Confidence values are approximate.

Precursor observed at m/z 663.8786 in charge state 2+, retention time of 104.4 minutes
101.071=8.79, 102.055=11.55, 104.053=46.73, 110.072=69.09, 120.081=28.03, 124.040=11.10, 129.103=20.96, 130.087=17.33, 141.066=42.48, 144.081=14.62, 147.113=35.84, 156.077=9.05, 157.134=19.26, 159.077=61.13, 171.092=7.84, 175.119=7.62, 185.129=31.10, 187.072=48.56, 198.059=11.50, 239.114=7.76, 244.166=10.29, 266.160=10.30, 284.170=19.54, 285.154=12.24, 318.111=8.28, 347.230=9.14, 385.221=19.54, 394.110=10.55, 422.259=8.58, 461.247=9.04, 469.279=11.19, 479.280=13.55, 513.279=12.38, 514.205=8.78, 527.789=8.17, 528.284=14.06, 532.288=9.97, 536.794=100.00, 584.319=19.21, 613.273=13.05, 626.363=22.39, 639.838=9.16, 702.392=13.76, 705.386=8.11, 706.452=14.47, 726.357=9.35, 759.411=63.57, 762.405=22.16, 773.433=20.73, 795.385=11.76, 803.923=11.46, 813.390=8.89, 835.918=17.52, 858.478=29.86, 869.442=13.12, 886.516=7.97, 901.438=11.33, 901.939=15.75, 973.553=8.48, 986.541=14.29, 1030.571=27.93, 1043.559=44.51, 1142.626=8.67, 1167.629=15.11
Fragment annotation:
175.119 → y_1 +R
461.247 → y_5
532.288 → y_6 +A
702.392 → y_8 +GL
759.411 → y_9 +G
858.478 → y_10 +V
986.541 → y_12 +GA
1043.559 → y_13 +G
1142.626 → y_14 +V
185.129 → b_2 +AL
469.279 → b_6
513.279 → y_13-H2O++
157.134 → a_2
285.154 → int. VGGA
Suggested sequence: ALVGGAVGGLAGAASR (confidence 0.99)
Modified residues: none | Theoretical neutral mass: 1325.7415 Da | Precursor error: +0.8 ppm | Matched intensity: 23% | Bond coverage: 9 of 15 | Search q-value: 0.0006 | Residues the ladder does not order: A1-L2, G5-A6, G9-L10, G12-S15
Likely interfering peptide: GEMM(ox)DLQHGSLFLQTHK [z=3] - y_1 147.113, b_2 187.072, y_2 284.170, b_3 318.111, y_3 385.221, y_5 626.363, y_6 773.433, y_7 886.516, y_8 973.553, y_9 1030.571, y_10 1167.629

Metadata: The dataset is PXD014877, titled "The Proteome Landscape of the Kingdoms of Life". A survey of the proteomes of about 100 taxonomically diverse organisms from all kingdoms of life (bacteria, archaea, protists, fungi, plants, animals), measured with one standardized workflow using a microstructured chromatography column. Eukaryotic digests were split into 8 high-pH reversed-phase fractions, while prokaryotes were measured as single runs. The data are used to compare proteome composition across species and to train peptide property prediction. Recorded for this sample: organism: Gallus gallus; fraction: high-pH fraction 7. The peptides come from proteins digested with trypsin. Peptides were fragmented with HCD and the spectra were recorded on Q Exactive.